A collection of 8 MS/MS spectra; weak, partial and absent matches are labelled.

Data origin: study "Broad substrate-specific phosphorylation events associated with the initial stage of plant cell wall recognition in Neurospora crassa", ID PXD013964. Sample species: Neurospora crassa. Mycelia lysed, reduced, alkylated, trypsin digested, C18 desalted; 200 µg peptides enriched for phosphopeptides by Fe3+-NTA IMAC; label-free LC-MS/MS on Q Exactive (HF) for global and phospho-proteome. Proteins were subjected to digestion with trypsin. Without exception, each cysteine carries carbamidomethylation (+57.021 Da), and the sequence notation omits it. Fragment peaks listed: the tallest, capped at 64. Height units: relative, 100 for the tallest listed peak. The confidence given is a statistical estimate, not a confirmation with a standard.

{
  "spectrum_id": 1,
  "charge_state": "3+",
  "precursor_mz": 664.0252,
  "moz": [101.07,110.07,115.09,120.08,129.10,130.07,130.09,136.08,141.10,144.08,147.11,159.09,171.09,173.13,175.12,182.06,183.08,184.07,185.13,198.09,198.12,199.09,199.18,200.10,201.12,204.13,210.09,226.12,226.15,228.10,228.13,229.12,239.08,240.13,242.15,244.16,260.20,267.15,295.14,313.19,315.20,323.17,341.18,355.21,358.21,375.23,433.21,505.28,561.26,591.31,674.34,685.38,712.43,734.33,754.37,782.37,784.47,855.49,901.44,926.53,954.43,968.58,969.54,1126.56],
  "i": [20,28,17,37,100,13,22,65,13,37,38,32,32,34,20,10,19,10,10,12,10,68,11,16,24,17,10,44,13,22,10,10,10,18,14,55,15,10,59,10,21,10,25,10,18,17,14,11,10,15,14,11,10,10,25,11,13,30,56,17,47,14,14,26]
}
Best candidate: KLAIASGAVDYNILQNN(+0.98)GK
Conf.: 0.80
Marked peaks:
101.07 imm(Q)
129.10 y1-H2O
130.09 y1-NH3
136.08 imm(Y)
147.11 y1
204.13 y2
433.21 y4
561.26 y5
674.34 y6
712.43 b8
926.53 b10

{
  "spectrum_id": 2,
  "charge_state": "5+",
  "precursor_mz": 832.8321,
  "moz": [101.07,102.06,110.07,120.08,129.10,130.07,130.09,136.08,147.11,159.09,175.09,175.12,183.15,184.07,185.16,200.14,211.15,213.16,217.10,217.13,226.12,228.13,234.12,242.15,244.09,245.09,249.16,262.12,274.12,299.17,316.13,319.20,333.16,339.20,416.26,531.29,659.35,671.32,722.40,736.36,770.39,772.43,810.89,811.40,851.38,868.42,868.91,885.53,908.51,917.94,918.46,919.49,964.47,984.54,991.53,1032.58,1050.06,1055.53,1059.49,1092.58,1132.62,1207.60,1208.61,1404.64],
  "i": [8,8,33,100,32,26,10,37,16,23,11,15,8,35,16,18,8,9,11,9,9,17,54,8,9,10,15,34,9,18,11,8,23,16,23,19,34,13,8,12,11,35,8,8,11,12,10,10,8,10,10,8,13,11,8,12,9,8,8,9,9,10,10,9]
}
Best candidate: NFAWTPLHIAAVDGHLGVAQLLVDAGADVDKLDSSGWTAK selected as M+1
Conf.: 0.90
Marked peaks:
101.07 imm(Q)
110.07 imm(H)
120.08 imm(F)
129.10 y1-H2O
130.09 y1-NH3
147.11 y1
159.09 imm(W)
183.15 int(PL-CO)
185.16 int(LV-CO)
200.14 y2-H2O
211.15 int(PL)
213.16 int(LV)
228.13 int(GVA)
234.12 a2
242.15 int(QL)
244.09 int(DAG)
245.09 b2-NH3
262.12 b2
299.17 int(VAQ)
316.13 b3-NH3
319.20 y3
333.16 b3
736.36 y7
810.89 y16++
851.38 y8
868.42 y17++
917.94 y18++
964.47 y9
1050.06 b20++
1092.58 y10
1207.60 y11
1208.61 y24++
1404.64 y13-NH3

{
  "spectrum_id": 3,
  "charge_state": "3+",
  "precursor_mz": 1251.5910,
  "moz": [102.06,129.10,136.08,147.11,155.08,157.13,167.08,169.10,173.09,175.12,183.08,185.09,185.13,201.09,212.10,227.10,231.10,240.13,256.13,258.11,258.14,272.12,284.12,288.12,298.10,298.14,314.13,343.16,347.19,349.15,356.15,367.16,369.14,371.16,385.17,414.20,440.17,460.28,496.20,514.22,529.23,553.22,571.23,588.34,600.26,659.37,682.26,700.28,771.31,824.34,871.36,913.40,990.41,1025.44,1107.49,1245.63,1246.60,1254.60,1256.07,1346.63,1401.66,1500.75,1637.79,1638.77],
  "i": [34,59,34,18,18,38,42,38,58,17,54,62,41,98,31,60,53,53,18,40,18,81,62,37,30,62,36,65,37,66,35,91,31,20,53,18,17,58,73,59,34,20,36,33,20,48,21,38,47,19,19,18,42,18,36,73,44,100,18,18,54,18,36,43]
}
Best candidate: EATTEGEAAAEAIPEEEEEKHVSYSEYLAQLAEK selected as M+1
Conf.: 0.90
Marked peaks:
102.06 a1
129.10 y1-H2O
136.08 imm(Y)
147.11 y1
173.09 a2
183.08 b2-H2O
201.09 b2
258.11 int(GEA)
258.14 y2-H2O
272.12 int(EAA)
284.12 b3-H2O
288.12 int(TEG)
347.19 y3
356.15 int(PEE)
385.17 b4-H2O
460.28 y4
514.22 b5-H2O
571.23 b6-H2O
588.34 y5
659.37 y6
700.28 b7-H2O
771.31 b8-H2O
913.40 b10-H2O
1254.60 y21++
1346.63 y23++
1500.75 y13
1637.79 y14

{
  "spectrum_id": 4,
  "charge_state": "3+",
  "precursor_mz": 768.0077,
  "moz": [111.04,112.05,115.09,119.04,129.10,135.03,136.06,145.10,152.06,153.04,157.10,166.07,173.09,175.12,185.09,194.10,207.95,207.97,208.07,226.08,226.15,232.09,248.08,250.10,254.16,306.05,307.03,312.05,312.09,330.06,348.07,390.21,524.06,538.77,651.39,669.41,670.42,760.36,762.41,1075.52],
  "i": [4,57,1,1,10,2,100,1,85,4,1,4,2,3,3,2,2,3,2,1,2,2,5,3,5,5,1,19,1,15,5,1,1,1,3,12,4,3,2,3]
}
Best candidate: unknown

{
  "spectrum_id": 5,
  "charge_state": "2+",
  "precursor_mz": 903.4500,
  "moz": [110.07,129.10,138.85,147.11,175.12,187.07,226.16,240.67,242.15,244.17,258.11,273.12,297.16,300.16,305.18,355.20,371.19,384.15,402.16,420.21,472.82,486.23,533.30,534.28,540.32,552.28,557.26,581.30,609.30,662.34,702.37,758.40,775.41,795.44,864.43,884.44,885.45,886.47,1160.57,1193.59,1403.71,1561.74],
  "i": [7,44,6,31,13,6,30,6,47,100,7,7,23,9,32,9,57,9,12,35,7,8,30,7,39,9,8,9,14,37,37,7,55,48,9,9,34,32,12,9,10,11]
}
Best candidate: TGGGEPLSSSHPSAPAQPK selected as M+1
Conf.: 0.90
Marked peaks:
110.07 imm(H)
129.10 y1-H2O
147.11 y1
226.16 y2-H2O
244.17 y2
273.12 b4
297.16 int(PAQ)
355.20 y3-NH3
384.15 b5-H2O
402.16 b5
540.32 y5
552.28 int(PSAPAQ)
609.30 int(PLSSSH)
702.37 y14++
795.44 y8
1193.59 y12
1561.74 b17

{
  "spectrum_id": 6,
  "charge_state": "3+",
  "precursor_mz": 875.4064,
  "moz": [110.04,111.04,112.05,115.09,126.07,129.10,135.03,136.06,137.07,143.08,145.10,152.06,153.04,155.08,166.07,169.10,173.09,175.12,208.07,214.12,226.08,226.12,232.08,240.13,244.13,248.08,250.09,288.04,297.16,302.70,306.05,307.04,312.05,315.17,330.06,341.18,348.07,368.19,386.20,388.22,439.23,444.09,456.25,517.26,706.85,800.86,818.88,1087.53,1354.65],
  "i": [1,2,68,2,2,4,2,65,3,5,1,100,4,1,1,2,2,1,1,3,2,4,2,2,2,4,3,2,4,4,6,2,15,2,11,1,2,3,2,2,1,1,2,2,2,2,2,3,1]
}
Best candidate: AAATAATASPTEKPST(+79.97)PKTEDEGPSK selected as M+1
Conf.: 0.50
Competing matches: AAATAATASPTEKPS(+79.97)TPKTEDEGPSK selected as M+1 0.15; AAATAATAS(+79.97)PTEKPSTPKTEDEGPSK selected as M+1 0.15
Too few site-determining ions to place the modification firmly.
Marked peaks (top candidate):
115.09 a2
129.10 y1-H2O
143.08 b2
214.12 b3
297.16 b4-H2O
315.17 b4
368.19 b5-H2O
386.20 b5
388.22 y4
439.23 b6-H2O
517.26 y5
1087.53 y10
1354.65 y13-H3PO4

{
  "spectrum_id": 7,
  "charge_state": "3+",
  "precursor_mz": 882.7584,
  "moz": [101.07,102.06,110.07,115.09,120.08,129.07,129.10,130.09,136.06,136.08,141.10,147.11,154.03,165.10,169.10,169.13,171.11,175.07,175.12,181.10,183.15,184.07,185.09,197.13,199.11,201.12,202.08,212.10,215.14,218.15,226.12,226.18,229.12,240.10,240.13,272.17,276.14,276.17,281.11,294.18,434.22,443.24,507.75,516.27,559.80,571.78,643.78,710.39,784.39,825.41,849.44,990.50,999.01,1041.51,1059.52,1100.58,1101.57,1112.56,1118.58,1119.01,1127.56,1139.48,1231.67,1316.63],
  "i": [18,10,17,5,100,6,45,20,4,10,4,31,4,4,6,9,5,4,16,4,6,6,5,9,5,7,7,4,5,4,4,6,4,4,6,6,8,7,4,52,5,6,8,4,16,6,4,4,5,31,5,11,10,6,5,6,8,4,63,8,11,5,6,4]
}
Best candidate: SST(+79.97)PSRIESNFQIPVLRDEDFK selected as M+1
Conf.: 0.55
Competing matches: SSTPS(+79.97)RIESNFQIPVLRDEDFK selected as M+1 0.20; SSTPSRIES(+79.97)NFQIPVLRDEDFK selected as M+1 0.05
Too few site-determining ions to place the modification firmly.
Marked peaks (top candidate):
101.07 imm(Q)
102.06 imm(E)
120.08 imm(F)
129.10 y1-H2O
130.09 y1-NH3
147.11 y1
169.13 int(PV-CO)
175.07 b2
184.07 int(SN-H2O)
185.09 int(PS)
197.13 int(PV)
202.08 int(SN)
276.14 int(FQ)
276.17 y2-H2O
294.18 y2
559.80 y9++
643.78 b11++
1041.51 b10-H3PO4
1100.58 y9-H2O
1118.58 y9
1127.56 b20-H3PO4++
1139.48 b10
1231.67 y10
1316.63 b12-H3PO4

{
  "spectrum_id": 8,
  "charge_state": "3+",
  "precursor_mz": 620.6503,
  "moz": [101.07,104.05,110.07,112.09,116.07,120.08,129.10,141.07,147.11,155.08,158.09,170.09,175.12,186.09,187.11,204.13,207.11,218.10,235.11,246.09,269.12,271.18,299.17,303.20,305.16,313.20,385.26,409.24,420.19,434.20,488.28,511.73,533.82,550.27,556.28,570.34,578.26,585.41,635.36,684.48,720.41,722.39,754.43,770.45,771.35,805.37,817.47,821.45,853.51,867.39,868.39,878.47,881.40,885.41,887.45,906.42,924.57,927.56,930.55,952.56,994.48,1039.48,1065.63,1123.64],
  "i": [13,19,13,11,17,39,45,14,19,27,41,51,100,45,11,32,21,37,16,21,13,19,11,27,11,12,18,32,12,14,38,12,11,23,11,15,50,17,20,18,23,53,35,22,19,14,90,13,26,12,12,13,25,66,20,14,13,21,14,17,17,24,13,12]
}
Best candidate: ENVREE(+14.02)NPGVSFGQVGK
Conf.: 0.25
Competing matches: E(+14.02)NVREENPGVSFGQVGK 0.25; ENVRE(+14.02)ENPGVSFGQVGK 0.25; ENVR(+14.02)EENPGVSFGQVGK 0.20
Too few site-determining ions to place the modification firmly.
Marked peaks (top candidate):
101.07 imm(Q)
112.09 imm(R-NH3)
120.08 imm(F)
129.10 y1-H2O
147.11 y1
187.11 y2-NH3
204.13 y2
269.12 int(NPG)
303.20 y3
420.19 int(SFGQ)
434.20 b7-H2O++
488.28 y5
511.73 b9-NH3++
635.36 y6
722.39 y7
821.45 y8
867.39 b7-H2O
868.39 b7-NH3
878.47 y9
885.41 b7
1039.48 b9